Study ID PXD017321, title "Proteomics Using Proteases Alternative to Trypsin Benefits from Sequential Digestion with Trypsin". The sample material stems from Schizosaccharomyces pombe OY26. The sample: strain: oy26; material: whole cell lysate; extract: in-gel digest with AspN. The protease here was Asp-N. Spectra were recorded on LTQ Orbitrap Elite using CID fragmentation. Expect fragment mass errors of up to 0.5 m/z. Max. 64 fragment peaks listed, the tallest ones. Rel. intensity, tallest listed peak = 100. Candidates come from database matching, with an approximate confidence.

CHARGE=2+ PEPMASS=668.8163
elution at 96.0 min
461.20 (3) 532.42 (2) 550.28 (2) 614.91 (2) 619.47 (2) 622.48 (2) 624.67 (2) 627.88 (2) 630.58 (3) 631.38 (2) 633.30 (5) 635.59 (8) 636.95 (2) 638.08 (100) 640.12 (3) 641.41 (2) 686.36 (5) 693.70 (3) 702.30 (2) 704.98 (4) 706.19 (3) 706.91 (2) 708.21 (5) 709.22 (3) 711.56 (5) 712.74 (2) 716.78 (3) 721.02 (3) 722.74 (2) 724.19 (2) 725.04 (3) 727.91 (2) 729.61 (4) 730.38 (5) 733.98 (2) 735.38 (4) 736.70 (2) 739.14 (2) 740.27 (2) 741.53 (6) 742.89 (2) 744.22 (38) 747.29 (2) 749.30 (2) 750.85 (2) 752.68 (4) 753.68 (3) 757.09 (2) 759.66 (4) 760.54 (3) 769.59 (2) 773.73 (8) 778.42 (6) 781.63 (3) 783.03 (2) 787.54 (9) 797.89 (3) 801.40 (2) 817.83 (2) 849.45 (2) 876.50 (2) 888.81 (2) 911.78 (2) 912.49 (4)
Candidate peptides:
1. DAESFTPTQVIE 90%
Modifications: none
Chemical formula: C58H89N13O23
Calculated mass: 1335.6194 Da
Intensity explained: 7%
Annotated peaks: 633.30 (b6-H2O); 686.36 (y6); 730.38 (b7-H2O); 787.54 (y7)